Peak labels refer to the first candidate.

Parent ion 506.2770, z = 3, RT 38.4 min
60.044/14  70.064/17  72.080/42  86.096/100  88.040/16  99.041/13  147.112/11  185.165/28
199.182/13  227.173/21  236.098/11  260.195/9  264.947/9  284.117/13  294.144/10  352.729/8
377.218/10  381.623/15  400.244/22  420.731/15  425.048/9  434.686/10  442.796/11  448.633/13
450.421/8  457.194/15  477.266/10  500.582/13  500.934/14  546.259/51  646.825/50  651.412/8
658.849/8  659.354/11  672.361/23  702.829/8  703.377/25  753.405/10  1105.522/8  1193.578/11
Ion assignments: nothing assigned
Peptide call: no confident match

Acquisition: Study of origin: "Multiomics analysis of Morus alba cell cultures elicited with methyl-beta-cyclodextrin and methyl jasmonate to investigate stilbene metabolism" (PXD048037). Sample source (organism): Morus alba. The proteins were cleaved with trypsin. The measurements used 6550 iFunnel Q-TOF LC/MS as the mass spectrometer and CID for fragmentation.